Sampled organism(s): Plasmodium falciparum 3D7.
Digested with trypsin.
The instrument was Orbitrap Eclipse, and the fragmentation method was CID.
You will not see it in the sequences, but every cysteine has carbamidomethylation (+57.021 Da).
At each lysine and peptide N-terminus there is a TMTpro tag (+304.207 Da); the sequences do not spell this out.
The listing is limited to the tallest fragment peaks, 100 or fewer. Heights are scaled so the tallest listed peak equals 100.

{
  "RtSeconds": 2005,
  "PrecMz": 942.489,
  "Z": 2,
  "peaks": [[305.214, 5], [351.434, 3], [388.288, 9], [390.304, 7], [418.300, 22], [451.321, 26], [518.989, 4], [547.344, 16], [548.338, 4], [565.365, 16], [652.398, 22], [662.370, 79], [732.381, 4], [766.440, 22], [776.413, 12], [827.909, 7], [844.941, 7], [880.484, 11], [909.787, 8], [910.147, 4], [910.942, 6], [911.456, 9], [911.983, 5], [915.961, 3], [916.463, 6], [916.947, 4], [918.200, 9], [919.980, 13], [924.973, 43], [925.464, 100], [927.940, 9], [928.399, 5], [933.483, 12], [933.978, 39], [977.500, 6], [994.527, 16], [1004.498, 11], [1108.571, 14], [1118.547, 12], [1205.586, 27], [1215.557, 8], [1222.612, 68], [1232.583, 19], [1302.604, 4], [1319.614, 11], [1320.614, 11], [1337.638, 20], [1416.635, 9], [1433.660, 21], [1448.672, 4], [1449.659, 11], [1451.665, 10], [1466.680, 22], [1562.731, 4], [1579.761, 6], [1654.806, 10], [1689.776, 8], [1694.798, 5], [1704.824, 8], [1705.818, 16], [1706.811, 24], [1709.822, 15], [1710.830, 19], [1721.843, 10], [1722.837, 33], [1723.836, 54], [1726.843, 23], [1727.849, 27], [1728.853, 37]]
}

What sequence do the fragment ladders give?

A precursor at m/z 942.489 with charge 2+ means a neutral mass of 1882.963 Da.

Reading the y ions from the C-terminus, with water plus a proton (19.018) as the start:
y1 451.321: +432.303 = K(+304.21)
y2 565.365: +114.044 = N
y3 652.398: +87.033 = S
y4 766.440: +114.042 = N
y5 880.484: +114.044 = N
y6 994.527: +114.043 = N
y7 1108.571: +114.044 = N
y8 1222.612: +114.041 = N
y9 1337.638: +115.026 = D
y10 1466.680: +129.042 = E
Difference between MH+ and the last y ion: 417.29 = L/I with the terminal +304.21

b ions: N-terminus first, starting mass one proton (1.007):
b1 418.300: +417.293 = L/I with the terminal +304.21
b2 547.344: +129.044 = E
b3 662.370: +115.026 = D
b4 776.413: +114.043 = N
b6 1004.498: +228.085 = a gap that fits M + P, or N + N (order open)
b7 1118.547: +114.049 = N
b8 1232.583: +114.036 = N
b9 1319.614: +87.031 = S
b10 1433.660: +114.046 = N
Subtract the last b ion from the whole peptide (MH+, less water): 432.30 = K(+304.21)

The peptide comes out as LEDNNNNNSNK, calculated mass 1882.963 Da. The ladders do not distinguish L from I.

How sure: confident
Peaks accounted for: 451.321 y1+ | 565.365 y2+ | 652.398 y3+ | 766.440 y4+ | 880.484 y5+ | 994.527 y6+ | 1108.571 y7+ | 1222.612 y8+ | 1337.638 y9+ | 1466.680 y10+ | 418.300 b1+ | 547.344 b2+ | 662.370 b3+ | 776.413 b4+ | 1004.498 b6+ | 1118.547 b7+ | 1232.583 b8+ | 1319.614 b9+ | 1433.660 b10+ | 548.338 y2-NH3+ | 977.500 y6-NH3+ | 1205.586 y8-NH3+ | 1320.614 y9-NH3+ | 1448.672 y10-H2O+ | 1449.659 y10-NH3+ | 1215.557 b8-NH3+ | 1302.604 b9-NH3+ | 1416.635 b10-NH3+ | 390.304 a1+ | 933.483 parent-H2O++ | 933.978 parent-NH3++ | 305.214 tag ion